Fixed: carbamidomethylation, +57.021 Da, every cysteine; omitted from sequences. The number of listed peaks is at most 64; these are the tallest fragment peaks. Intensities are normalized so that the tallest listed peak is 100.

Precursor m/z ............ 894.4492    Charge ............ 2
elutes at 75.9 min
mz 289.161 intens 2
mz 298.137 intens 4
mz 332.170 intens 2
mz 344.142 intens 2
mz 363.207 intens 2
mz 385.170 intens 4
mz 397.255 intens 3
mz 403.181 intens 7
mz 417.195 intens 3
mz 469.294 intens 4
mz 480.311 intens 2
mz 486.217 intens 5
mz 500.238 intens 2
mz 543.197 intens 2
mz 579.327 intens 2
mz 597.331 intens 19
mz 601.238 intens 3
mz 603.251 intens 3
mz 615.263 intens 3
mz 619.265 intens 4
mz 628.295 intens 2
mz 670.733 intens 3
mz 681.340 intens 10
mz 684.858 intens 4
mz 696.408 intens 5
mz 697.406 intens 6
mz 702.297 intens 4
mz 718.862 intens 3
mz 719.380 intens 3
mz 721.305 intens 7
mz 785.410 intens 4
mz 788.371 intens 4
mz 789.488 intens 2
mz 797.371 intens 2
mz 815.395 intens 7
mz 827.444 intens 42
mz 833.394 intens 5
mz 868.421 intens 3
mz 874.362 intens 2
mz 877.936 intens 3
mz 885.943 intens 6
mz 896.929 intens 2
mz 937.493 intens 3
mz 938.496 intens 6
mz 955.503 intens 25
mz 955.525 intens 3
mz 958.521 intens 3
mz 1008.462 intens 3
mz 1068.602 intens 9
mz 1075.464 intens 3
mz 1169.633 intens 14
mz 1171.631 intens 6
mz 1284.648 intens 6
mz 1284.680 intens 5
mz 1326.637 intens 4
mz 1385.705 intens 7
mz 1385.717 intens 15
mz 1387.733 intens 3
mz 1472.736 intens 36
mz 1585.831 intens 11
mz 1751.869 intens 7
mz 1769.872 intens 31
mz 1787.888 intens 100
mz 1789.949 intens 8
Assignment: DSLSTDTLQMVEAHIK - near certain, 99%
PTMs: none
Monoisotopic mass: 1786.8771 Da
Error: +3.8 ppm
Source protein: Cholesteryl ester transfer protein (CETP, A0A673XJX3)
Fragment assignments:
mz,ion
298.137,b3-H2O
385.170,b4-H2O
397.255,y3
403.181,b4
417.195,internal LSTD
486.217,b5-H2O
579.327,y5-H2O
597.331,y5
601.238,b6-H2O
619.265,b6
684.858,y12-NH3++
696.408,y6
702.297,b7-H2O
827.444,y7
833.394,b8
885.943,precursor-NH3++
937.493,y8-H2O
955.503,y8
1068.602,y9
1075.464,b10-NH3
1169.633,y10
1284.648,y11
1385.705,y12
1472.736,y13
1585.831,y14
1787.888,precursor

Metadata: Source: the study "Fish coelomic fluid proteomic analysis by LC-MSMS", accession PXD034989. Digestion of the proteins employed trypsin. The mass spectrometer used for acquisition was timsTOF Pro.